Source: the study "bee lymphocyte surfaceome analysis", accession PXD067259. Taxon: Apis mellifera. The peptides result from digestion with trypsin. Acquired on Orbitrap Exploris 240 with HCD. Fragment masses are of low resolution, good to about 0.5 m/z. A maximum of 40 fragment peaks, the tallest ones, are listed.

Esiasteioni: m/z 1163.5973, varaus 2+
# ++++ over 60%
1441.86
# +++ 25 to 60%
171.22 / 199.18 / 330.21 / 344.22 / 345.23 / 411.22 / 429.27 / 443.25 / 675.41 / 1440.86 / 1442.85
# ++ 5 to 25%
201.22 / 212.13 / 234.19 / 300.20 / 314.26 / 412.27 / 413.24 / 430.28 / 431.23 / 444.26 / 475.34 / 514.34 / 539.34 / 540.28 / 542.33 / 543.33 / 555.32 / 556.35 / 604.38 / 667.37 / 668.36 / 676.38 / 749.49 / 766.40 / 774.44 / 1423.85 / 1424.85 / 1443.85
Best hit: VVDDISSGIPNAQQQVAELQSK
How sure: 99%
Molecular formula: C98H164N28O37
Calculated mass: 2325.1812 Da
Mass error: -0.5 ppm
Matched intensity: 46%
Backbone bonds with an ion: 11 of 21
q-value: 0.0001
Identified fragments: 234.19 = y2; 475.34 = y4; 604.38 = y5; 675.41 = y6; 774.44 = y7; 1440.86 = y13; 199.18 = b2; 314.26 = b3; 429.27 = b4; 542.33 = b5; 1424.85 = b14; 344.22 = y3-H2O; 345.23 = y3-NH3; 1423.85 = y13-NH3; 411.22 = b4-H2O; 171.22 = a2; 514.34 = a5; 676.38 = y6 iso1